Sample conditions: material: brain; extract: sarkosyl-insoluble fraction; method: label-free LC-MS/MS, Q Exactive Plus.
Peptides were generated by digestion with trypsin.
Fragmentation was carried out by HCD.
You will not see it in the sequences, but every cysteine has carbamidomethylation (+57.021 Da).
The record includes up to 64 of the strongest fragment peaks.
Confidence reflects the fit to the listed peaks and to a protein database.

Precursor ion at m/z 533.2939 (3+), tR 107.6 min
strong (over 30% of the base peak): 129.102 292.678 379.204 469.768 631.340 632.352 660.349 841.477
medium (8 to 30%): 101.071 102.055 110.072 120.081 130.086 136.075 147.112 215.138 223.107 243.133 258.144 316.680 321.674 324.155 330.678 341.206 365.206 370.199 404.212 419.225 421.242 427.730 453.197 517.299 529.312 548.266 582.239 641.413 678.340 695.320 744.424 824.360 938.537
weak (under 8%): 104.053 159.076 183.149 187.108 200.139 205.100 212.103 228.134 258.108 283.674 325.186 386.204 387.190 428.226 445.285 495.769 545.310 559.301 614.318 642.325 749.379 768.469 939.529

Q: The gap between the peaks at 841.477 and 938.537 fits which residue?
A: The gap equals 97.060 and corresponds to proline (P), which has a residue mass of 97.053.

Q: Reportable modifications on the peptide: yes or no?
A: No modification to report.

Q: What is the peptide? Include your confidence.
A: TGLRTMPPINLQEK (99%)

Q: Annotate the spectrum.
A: 660.349 [b6], 841.477 [y7], 469.768 [y8²⁺], 379.204 [b7²⁺], 632.352 [a6], 631.340 [y5], 129.102 [y1-H2O], 147.112 [y1], 102.055 [imm E], 744.424 [y6], 130.086 [y1-NH3], 427.730 [b8²⁺], 938.537 [y8], 330.678 [b6²⁺], 321.674 [b6-H2O²⁺], 517.299 [y4], 101.071 [imm Q], 421.242 [y7²⁺], 529.312 [b5], 404.212 [y3], 258.144 [y2-H2O], 370.199 [b7-H2O²⁺], 258.108 [int. QE], 228.134 [int. IN], 614.318 [y5-NH3], 200.139 [int. IN-CO], 387.190 [y3-NH3], 104.053 [imm M], 386.204 [y3-H2O], 159.076 [b2], 325.186 [int. PIN]